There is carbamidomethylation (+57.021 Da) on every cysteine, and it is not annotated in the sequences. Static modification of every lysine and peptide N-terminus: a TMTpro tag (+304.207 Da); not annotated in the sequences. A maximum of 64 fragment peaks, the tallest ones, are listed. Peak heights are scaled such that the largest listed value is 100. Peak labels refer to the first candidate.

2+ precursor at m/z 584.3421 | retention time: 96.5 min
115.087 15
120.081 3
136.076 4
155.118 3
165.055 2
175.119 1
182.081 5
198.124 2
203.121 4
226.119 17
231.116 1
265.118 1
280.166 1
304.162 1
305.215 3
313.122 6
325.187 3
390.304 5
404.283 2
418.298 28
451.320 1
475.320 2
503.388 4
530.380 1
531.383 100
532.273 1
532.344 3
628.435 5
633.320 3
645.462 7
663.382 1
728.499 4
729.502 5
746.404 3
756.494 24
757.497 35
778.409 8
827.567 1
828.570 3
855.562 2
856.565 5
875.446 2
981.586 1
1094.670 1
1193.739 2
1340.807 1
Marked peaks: 182.081: y1 +Y; 313.122: y2 +M; 418.298: b1 +L; 531.383: b2 +L; 628.435: b3 +P; 756.494: b4 +Q; 855.562: b5 +V; 390.304: a1; 503.388: a2; 728.499: a4; 827.567: a5; 198.124: int PQ-CO; 203.121: int VM-CO; 226.119: int PQ; 231.116: int VM; 325.187: int PQV; 136.076: imm Y; 305.215: whole tag
Suggested sequence: LLPQVMY (98%)
Matched intensity: 66%
Bonds covered: 6 of 6
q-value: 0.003
Organism: Rattus norvegicus
Cleavage: one end was not made by the enzyme
Order not fixed by the main ion series: none

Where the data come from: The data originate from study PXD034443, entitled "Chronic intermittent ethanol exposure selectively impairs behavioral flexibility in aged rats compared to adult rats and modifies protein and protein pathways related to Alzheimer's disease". The sample derives from Rattus norvegicus. Recorded for this sample: material: hippocampus; time: aged (70 weeks old at start); tmt mix: ethanol gavage and water gavage rats; fraction: 15. Enzymatic digestion was performed using trypsin. Instrument | Q Exactive HF.